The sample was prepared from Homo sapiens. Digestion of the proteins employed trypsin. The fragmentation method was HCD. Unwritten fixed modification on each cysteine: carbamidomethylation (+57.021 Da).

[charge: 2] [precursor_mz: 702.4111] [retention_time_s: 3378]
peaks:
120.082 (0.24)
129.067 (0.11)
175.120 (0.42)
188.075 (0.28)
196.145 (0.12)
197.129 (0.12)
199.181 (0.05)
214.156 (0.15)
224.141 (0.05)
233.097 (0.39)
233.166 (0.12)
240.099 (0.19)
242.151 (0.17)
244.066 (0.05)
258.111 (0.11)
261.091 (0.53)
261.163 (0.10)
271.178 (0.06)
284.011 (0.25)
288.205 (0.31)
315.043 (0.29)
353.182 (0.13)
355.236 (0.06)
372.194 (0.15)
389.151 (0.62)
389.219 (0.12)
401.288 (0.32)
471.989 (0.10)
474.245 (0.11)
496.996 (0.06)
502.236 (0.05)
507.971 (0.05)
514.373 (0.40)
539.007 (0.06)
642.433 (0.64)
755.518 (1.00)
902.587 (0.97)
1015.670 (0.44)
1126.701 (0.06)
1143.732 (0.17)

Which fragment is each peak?
175.12 is y1 +R; 288.21 is y2 +L; 401.29 is y3 +I; 514.37 is y4 +L; 642.43 is y5 +Q; 755.52 is y6 +L; 902.59 is y7 +F; 1015.67 is y8 +L; 1143.73 is y9 +Q; 261.09 is b2 +ME; 389.15 is b3 +Q; 502.24 is b4 +L; 271.18 is y2-NH3; 1126.70 is y9-NH3; 233.10 is a2; 214.16 is int(QL-CO); 233.17 is int(LF-CO); 240.10 is int(EQ-H2O); 242.15 is int(QL); 258.11 is int(EQ); 261.16 is int(LF); 355.24 is int(LQL); 389.22 is int(QLF); 120.08 is immonium F

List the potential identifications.
MEQLFLQLILR
Confidence in the match: 0.99

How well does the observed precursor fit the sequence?
Referenced to the computed m/z of 702.4076, the error is +5.0 ppm.

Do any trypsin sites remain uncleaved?
None present.

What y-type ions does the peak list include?
y1, y2, y3, y4, y5, y6, y7, y8 and y9.

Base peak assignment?
It is y6 at m/z 755.518: the last 6 residues (LQLILR), charge 1+.